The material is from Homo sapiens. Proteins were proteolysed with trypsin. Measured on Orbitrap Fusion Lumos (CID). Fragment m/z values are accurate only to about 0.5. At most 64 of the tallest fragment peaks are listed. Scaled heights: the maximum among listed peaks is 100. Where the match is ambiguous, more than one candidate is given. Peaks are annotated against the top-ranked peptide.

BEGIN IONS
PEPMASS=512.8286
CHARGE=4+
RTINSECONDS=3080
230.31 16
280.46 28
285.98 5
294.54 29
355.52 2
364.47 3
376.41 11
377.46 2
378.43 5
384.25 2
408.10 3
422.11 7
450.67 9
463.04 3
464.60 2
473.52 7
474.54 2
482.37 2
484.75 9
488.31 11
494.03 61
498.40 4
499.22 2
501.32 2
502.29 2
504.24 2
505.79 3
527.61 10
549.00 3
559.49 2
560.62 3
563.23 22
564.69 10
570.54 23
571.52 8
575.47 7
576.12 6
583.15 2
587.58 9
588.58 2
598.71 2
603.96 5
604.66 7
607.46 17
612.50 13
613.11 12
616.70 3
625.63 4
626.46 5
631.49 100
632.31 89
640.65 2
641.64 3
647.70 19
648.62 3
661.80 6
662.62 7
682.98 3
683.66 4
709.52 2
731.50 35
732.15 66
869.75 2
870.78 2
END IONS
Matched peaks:
| m/z | ion |
|---|---|
| 376.41 | y1 +K(+229.16) |
| 473.52 | y2 +P |
| 570.54 | y3 +P |
| 575.47 | y9²⁺ |
| 647.70 | y11²⁺ +SG |
| 731.50 | y13²⁺ +PA |
| 587.58 | b1 +(+229.16)-K(+229.16) |
| 294.54 | b1²⁺ |
| 450.67 | b5²⁺ |
| 527.61 | b7²⁺ +PG |
| 563.23 | b8²⁺ +A |
| 612.50 | b9²⁺ +V |
| 494.03 | b11³⁺ +VR |
| 559.49 | a1 |
| 377.46 | y1 M+1 |
| 474.54 | y2 M+1 |
| 571.52 | y3 M+1 |
| 588.58 | b1 M+1 |
Matches:
  (+229.16)-K(+229.16)PASGPGAVVRPPK(+229.16) (almost certain, 99%)
Monoisotopic mass: 2047.2875 Da
Intensity explained: 36%
Bonds covered: 9 of 13
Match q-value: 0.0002
Protein match: RNA exonuclease 4 (REXO4, Q9GZR2)
Position in protein: 48-61